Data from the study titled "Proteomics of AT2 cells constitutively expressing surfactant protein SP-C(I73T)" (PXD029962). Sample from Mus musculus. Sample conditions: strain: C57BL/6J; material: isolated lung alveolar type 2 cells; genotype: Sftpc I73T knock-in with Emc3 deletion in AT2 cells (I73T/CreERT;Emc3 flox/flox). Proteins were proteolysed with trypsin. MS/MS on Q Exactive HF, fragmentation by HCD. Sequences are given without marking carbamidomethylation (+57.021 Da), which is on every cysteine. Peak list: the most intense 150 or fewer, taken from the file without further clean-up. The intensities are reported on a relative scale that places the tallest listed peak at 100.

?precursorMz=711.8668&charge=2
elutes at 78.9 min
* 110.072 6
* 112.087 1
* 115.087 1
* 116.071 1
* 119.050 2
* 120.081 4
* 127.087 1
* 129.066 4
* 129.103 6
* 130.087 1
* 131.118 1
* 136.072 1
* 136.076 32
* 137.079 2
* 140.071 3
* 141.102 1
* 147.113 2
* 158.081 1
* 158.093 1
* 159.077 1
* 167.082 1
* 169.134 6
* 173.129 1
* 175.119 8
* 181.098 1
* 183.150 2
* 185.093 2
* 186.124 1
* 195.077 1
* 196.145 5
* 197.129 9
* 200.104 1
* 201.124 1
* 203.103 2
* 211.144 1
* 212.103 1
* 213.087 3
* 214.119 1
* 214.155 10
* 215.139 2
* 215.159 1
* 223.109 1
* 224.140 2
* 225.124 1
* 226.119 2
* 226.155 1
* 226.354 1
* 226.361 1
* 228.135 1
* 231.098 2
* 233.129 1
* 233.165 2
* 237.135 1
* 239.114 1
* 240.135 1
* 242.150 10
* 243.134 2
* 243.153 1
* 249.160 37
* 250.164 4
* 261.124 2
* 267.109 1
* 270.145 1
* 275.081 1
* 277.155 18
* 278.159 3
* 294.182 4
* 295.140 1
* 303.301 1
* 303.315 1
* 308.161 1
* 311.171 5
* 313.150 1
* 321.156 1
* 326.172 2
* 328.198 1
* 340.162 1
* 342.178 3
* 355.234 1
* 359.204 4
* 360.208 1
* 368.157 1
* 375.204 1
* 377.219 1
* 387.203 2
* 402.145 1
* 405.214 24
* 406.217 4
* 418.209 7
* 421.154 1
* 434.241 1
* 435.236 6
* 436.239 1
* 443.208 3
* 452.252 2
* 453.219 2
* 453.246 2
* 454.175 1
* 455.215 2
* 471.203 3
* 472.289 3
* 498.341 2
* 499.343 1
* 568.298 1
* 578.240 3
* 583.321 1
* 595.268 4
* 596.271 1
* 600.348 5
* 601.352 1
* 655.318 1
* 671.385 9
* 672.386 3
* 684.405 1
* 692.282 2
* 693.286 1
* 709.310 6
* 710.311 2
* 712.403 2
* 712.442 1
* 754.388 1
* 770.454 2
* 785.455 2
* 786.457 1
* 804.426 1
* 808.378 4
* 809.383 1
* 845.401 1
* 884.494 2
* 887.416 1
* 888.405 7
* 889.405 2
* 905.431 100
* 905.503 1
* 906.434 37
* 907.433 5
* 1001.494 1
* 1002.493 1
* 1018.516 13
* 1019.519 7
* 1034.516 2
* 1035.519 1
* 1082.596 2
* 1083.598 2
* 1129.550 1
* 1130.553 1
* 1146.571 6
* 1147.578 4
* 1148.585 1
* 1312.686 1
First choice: YLQIPVNCPYR (secure)
Modified residues: only the fixed ones
Chemical formula: C65H99N17O17S
Calculated monoisotopic mass: 1421.7126 Da
Backbone bonds with an ion: 8 of 10
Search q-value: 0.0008
Observed mass: 1421.719 Da
Fragment assignments: y1 at 175.119; y3 at 435.236; y4 at 595.268; y5 at 709.310; y6 at 808.378; y7 at 905.431; y7 2+ at 453.219; y8 at 1018.516; y9 at 1146.571; b2 at 277.155; b3 at 405.214; y1-NH3 at 158.093; y2-NH3 at 321.156; y3-NH3 at 418.209; y4-NH3 at 578.240; y5-NH3 at 692.282; y7-NH3 at 888.405; y8-NH3 at 1001.494; y9-NH3 at 1129.550; b3-H2O at 387.203; a2 at 249.160; a3 at 377.219; int. PV-CO at 169.134; int. IP-CO at 183.150; int. VN-CO at 186.124; int. PV at 197.129; int. IP at 211.144; int. VN at 214.119; int. LQ-CO at 214.155; int. PY-CO at 233.129; int. LQ at 242.150; int. PY at 261.124; int. NC at 275.081; int. PVN at 311.171; int. LQI at 355.234; int. CPY at 421.154; int. PVNC at 471.203; immonium R-NH3 at 112.087; immonium Y at 136.076; immonium Y iso1 at 137.079; int. LQ-CO iso1 at 215.159; int. LQ iso1 at 243.153; a2 iso1 at 250.164; b2 iso1 at 278.159; b3 iso1 at 406.217; y3 iso1 at 436.239; y4 iso1 at 596.271; y5-NH3 iso1 at 693.286; y5 iso1 at 710.311; y6 iso1 at 809.383; y7-NH3 iso1 at 889.405; y7 iso1 at 906.434; y7 iso2 at 907.433; y8-NH3 iso1 at 1002.493; y8 iso1 at 1019.519; y9-NH3 iso1 at 1130.553; y9 iso1 at 1147.578; y9 iso2 at 1148.585